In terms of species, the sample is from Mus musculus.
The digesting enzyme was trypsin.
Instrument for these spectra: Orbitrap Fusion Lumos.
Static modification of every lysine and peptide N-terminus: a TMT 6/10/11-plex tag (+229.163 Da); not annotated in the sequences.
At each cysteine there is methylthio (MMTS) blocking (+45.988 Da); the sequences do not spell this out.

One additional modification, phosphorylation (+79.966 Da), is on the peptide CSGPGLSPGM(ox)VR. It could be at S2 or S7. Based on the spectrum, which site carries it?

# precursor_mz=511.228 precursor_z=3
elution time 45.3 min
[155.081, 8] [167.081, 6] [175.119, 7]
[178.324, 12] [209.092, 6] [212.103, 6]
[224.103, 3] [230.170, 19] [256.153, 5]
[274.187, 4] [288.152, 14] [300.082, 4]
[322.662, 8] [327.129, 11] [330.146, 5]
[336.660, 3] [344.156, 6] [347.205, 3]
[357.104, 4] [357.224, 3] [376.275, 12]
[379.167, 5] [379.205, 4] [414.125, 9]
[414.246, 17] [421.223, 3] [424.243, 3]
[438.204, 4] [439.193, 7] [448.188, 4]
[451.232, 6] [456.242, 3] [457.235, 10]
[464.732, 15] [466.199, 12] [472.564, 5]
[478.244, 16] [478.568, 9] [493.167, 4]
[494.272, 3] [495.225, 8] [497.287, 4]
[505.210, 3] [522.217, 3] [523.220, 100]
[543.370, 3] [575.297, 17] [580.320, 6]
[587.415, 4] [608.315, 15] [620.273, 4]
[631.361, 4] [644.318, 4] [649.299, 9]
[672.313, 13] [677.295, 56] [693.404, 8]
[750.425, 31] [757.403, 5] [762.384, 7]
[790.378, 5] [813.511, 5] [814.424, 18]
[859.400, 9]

The modification must be on S7, not on S2, to fit b2+ at 466.199, b3+ at 523.220 and b5+ at 677.295. Site assignment: S7 (CSGPGLS(ph)PGM(ox)VR).

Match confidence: 0.99
Fragment assignments:
155.081,int GP
175.119,y1+
212.103,int GPG
230.170,cleaved tag
256.153,y5-CH4SO++
274.187,y2+
288.152,y5++
322.662,y6-H3PO4++
357.224,y3-CH4SO+
379.167,b1+
379.205,y7-H3PO4++
414.246,y4-CH4SO+
421.223,y3+
438.204,a2+
448.188,b2-H2O+
456.242,y9-H3PO4++
466.199,b2+
478.244,y4+
478.568,precursor-H3PO4+++
495.225,a3+
505.210,b3-H2O+
523.220,b3+
575.297,y5+
620.273,b4+
644.318,y6-H3PO4+
649.299,a5+
677.295,b5+
757.403,y7-H3PO4+
762.384,a6+
790.378,b6+
814.424,y8-H3PO4+
859.400,b7-H3PO4+